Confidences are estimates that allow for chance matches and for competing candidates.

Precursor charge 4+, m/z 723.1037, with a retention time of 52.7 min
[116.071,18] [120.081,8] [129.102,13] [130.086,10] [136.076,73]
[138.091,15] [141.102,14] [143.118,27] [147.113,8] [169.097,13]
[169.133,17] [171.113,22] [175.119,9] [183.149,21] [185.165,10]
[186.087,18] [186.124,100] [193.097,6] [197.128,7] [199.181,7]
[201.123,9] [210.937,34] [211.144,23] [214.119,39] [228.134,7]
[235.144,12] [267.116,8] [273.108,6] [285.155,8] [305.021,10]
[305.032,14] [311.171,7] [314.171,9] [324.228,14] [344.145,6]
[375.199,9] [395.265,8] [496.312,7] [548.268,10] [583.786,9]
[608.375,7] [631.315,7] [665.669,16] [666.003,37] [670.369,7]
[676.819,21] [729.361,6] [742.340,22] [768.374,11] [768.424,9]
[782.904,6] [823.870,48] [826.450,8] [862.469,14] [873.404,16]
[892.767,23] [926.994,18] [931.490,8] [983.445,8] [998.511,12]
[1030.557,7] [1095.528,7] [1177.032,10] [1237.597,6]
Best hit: NVPIIATSQGYVYMDAAAQQHQQAER
Match confidence: 0.99
Next best: none in contention
Modified residues: none; Chemical formula: C124H193N37O41S; Calculated monoisotopic mass: 2888.3875 Da; Bonds covered: 16 of 25; Source protein: Transcription repressor NadR (nadR, P39667); Species: Bacillus subtilis; Precursor neutral mass: 2888.386 Da
Fragment assignments: 136.076 immonium Y; 169.133 internal VP-CO; 175.119 y1; 183.149 internal PI-CO; 186.087 internal QG; 186.124 a2; 197.128 internal VP; 211.144 internal PI; 214.119 b2; 311.171 b3; 324.228 internal PII; 375.199 y3; 395.265 internal PIIA; 496.312 internal PIIAT; 548.268 y9 2+; 583.786 y10 2+; 608.375 b6; 631.315 y5; 676.819 y12 2+; 742.340 y13 2+; 768.374 y6; 823.870 y14 2+; 873.404 y15 2+; 892.767 y24 3+; 983.445 y17 2+; 1095.528 y9; 1177.032 y21 2+; 1237.597 y11

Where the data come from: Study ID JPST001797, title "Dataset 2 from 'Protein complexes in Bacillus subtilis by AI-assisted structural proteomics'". The biological source of the sample is Bacillus subtilis subsp. subtilis str. 168. Whole-cell crosslinking mass spectrometry maps protein-protein interactions in Bacillus subtilis. Cells were crosslinked in suspension with the cleavable crosslinker DSSO, lysed, and this dataset covers the cell debris (insoluble) proteome, digested, enriched and fractionated by strong cation exchange and peptide size exclusion chromatography. Interactions were used to validate AlphaFold-Multimer structural models. Sample details: strain: 168; material: cell debris (insoluble fraction); treatment: in-cell crosslinking with DSSO; fraction: SCX 3, SEC 7. Protein digestion was performed with trypsin. Tandem mass spectra were obtained on Q Exactive HF.